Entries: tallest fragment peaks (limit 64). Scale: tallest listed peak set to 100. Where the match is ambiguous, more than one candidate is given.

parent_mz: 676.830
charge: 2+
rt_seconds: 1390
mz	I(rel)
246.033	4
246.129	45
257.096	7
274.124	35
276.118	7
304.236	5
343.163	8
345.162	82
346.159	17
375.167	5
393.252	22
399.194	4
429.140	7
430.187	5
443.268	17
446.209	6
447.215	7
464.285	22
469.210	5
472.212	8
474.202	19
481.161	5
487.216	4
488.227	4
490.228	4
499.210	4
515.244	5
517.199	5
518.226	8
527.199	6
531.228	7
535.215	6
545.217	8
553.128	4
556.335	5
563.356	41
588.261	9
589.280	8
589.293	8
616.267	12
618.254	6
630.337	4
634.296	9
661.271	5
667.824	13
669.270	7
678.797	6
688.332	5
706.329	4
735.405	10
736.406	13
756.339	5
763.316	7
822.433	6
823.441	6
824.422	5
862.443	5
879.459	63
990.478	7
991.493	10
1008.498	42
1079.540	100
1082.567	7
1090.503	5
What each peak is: {"393.25": "y(3) +FVK", "464.29": "y(4) +A", "563.36": "y(5) +V", "735.41": "y(7) +GD", "822.43": "y(8) +S", "879.46": "y(9) +G", "1008.50": "y(10) +E", "1079.54": "y(11) +A", "274.12": "b(2) +C(cam)L", "345.16": "b(3) +A", "474.20": "b(4) +E", "531.23": "b(5) +G", "618.25": "b(6) +S", "862.44": "y(9)-NH3", "990.48": "y(10)-H2O", "246.13": "a(2)", "446.21": "a(4)", "667.82": "precursor-H2O^2", "343.16": "GDVA internal"}
Top candidate: C(cam)LAEGSGDVAFVK (confidence 99%)
Elemental formula: C58H93N15O20S | Calculated monoisotopic mass: 1351.6442 Da | Matched intensity: 64%

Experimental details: Sampled organism(s): Ovis aries. Proteins were proteolysed with trypsin. These spectra were measured on timsTOF Pro.